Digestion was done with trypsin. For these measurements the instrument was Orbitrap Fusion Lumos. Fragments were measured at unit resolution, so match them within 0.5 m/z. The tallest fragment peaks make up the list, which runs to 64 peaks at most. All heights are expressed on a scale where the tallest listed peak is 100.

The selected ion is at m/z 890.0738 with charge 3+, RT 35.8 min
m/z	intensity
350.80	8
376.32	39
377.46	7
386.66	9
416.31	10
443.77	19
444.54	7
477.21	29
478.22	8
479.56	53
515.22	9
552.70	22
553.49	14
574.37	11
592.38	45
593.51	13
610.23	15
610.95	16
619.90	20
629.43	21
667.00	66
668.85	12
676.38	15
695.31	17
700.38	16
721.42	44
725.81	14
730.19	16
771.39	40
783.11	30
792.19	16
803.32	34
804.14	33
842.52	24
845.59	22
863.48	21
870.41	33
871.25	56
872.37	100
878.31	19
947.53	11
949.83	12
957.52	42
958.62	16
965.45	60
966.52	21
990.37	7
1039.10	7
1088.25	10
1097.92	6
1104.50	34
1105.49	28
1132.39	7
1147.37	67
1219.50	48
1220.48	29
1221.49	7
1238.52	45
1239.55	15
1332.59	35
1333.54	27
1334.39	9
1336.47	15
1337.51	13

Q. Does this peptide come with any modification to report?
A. Yes; a TMT 6/10/11-plex tag on the N-terminus, phosphorylation on S13 and a TMT 6/10/11-plex tag on K20.

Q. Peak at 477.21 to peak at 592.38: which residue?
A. The two peaks differ by 115.17; this matches aspartate (D), residue mass 115.03.

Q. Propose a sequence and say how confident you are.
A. (+229.16)-GEVNAADAFDIGS(+79.97)FDEEDTK(+229.16)
Estimated probability: 99%

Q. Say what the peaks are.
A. y1 = 376.32 | y1 isotope = 377.46 | b2 = 416.31 | y2 = 477.21 | y2 isotope = 478.22 | b3 = 515.22 | y3-H2O = 574.37 | y3 = 592.38 | y3 isotope = 593.51 | b10^2+ = 610.23 | y9-H3PO4^2+ = 619.90 | b4 = 629.43 | b11^2+ = 667.00 | y9^2+ = 668.85 | y10-H3PO4^2+ = 676.38 | b12^2+ = 695.31 | b5 = 700.38 | y4 = 721.42 | y10^2+ = 725.81 | b13-H3PO4^2+ = 730.19 | b6 = 771.39 | y11^2+ = 783.11 | b14-H3PO4^2+ = 803.32 | y6-H2O = 947.53 | y14^2+ = 949.83 | b8 = 957.52 | b8 isotope = 958.62 | y6 = 965.45 | y6 isotope = 966.52 | b17-H3PO4^2+ = 990.37 | b17^2+ = 1039.10 | b19-H3PO4^2+ = 1097.92 | b9 = 1104.50 | b9 isotope = 1105.49 | b19^2+ = 1147.37 | b10 = 1219.50 | b10 isotope = 1220.48 | y9-H3PO4 = 1238.52 | y9-H3PO4 isotope = 1239.55 | b11 = 1332.59 | b11 isotope = 1333.54 | y9 = 1336.47 | y9 isotope = 1337.51

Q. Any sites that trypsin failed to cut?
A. None.